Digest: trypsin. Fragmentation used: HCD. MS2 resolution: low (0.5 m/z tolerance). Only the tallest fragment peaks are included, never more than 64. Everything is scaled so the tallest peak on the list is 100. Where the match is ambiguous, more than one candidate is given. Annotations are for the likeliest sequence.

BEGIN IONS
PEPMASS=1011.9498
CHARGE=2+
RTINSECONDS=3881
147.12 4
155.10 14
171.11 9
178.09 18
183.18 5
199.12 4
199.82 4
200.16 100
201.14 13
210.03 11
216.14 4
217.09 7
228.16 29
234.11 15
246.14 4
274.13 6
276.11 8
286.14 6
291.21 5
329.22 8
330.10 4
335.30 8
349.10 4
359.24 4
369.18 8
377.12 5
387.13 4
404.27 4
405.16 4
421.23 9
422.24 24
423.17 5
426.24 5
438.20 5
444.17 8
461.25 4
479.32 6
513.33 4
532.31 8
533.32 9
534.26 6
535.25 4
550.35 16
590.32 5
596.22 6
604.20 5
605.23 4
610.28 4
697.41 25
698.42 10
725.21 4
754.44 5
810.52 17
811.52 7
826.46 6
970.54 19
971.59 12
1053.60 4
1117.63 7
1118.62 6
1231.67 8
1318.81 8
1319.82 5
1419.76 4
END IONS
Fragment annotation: 147.12 (y1); 234.11 (y2); 335.30 (y3); 422.24 (y4); 550.35 (y5); 697.41 (y6); 810.52 (y7); 970.54 (y8); 1117.63 (y9); 1231.67 (y10); 1318.81 (y11); 1419.76 (y12); 228.16 (b2); 329.22 (b3); 444.17 (b4); 604.20 (b5); 1053.60 (b9); 216.14 (y2-H2O); 217.09 (y2-NH3); 404.27 (y4-H2O); 532.31 (y5-H2O); 533.32 (y5-NH3); 426.24 (b4-H2O); 200.16 (a2); 423.17 (y4 13C); 698.42 (y6 13C); 811.52 (y7 13C); 971.59 (y8 13C); 1118.62 (y9 13C); 1319.82 (y11 13C)
Peptide call: [Carbamidomethyl]-AVTDC[Carbamidomethyl]TSNFC[Carbamidomethyl]LFQSTSK (prob. 70%)
Observed mass: 2021.885 Da